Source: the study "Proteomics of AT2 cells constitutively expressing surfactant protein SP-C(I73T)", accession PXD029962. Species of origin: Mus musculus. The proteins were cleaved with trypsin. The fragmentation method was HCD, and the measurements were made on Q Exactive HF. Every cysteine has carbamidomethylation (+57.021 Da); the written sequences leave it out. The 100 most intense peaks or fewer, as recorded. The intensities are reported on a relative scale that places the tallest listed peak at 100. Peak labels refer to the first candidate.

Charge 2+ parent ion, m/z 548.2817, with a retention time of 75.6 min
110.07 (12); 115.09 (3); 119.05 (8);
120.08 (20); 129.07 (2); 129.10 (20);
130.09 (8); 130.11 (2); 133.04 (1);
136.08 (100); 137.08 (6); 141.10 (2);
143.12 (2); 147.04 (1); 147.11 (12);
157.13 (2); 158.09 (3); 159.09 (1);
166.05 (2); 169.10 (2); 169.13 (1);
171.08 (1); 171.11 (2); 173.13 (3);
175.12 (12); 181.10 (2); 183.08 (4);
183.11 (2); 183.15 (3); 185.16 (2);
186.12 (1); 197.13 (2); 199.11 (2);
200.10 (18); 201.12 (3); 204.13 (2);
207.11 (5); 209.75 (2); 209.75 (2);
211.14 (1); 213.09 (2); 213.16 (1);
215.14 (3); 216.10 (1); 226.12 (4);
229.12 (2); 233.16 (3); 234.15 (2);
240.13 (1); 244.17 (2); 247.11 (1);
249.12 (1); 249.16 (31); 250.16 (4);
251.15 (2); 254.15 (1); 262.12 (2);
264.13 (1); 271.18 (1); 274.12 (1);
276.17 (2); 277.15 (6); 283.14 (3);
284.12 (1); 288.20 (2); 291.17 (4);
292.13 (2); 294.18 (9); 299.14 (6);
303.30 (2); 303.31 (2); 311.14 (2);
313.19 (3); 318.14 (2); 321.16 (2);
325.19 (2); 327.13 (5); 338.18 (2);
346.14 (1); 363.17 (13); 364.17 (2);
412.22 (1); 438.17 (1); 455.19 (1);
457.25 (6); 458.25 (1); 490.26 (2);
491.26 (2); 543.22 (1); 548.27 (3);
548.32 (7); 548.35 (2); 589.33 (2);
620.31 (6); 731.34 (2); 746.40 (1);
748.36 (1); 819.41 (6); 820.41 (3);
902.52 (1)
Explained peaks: 147.11 y(1), 294.18 y(2), 457.25 y(3), 620.31 y(4), 748.36 y(5), 819.41 y(6), 277.15 b(2), 129.10 y(1)-H2O, 130.09 y(1)-NH3, 276.17 y(2)-H2O, 731.34 y(5)-NH3, 249.16 a(2), 200.10 internal-AQ, 264.13 internal-QY-CO, 283.14 internal-YF-CO, 292.13 internal-QY, 299.14 internal-YY-CO, 311.14 internal-YF, 313.19 internal-LAQ, 327.13 internal-YY, 363.17 internal-AQY, 455.19 internal-QYY, 120.08 imm. F, 136.08 imm. Y, 130.11 y(1)-H2O iso1, 137.08 imm. Y iso1, 250.16 a(2) iso1, 364.17 internal-AQY iso1, 458.25 y(3) iso1, 820.41 y(6) iso1
Possible peptides:
1. YLAQYYFK - very high, 99%
PTMs: none
Elemental formula: C56H74N10O13
Calculated mass: 1094.5437 Da
Share of listed intensity explained: 64%
Bond coverage: 6 of 7
Protein's organism: Mus musculus
Stretches of unproven order: Y1-L2